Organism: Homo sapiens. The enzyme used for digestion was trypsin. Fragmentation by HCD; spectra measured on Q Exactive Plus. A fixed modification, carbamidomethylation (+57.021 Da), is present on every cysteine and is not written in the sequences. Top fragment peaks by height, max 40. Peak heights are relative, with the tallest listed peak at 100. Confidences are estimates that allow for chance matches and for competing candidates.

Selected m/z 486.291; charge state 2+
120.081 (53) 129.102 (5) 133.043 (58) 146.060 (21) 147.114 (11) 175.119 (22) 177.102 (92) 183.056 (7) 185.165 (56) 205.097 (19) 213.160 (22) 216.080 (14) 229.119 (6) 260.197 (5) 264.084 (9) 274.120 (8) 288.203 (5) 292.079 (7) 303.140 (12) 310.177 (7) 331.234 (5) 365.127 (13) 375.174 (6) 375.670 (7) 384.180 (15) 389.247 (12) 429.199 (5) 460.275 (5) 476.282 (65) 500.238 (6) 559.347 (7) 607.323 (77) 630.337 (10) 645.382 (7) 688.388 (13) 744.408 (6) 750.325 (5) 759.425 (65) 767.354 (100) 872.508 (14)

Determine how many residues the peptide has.
Its length is 9 residues.

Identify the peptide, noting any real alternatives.
  VLAEVEALK (99%)

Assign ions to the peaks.
  129.102 y1-H2O+
  147.114 y1+
  185.165 a2+
  213.160 b2+
  260.197 y2+
  331.234 y3+
  429.199 internal AEVE
  460.275 y4+
  559.347 y5+
  688.388 y6+
  759.425 y7+
  872.508 y8+

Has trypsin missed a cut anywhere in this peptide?
No missed cleavages.